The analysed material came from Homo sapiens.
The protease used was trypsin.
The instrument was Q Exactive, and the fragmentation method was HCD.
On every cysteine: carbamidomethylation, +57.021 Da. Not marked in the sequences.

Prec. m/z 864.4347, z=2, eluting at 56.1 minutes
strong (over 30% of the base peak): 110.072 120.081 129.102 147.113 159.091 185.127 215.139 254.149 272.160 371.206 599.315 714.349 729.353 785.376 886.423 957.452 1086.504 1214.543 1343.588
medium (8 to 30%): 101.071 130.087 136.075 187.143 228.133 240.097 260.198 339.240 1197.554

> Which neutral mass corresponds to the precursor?
(m/z − 1.00728) × 2 = 1726.855 Da.

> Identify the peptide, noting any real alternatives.
LGTLEQEATADVEWR(+10.01)
Confidence: fairly high, 90%

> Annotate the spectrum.
- y(1), 185.127
- y(2), 371.206
- y(4), 599.315
- y(5), 714.349
- y(6), 785.376
- y(7), 886.423
- y(8), 957.452
- y(9), 1086.504
- y(11), 1343.588
- b(3), 272.160
- y(10)-NH3, 1197.554
- b(3)-H2O, 254.149
- internal TL-CO, 187.143
- internal TL, 215.139
- imm. Q, 101.071
- imm. W, 159.091

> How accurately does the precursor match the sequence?
Using the theoretical m/z of 864.4274, one obtains an error of +8.5 ppm.

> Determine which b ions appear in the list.
b3.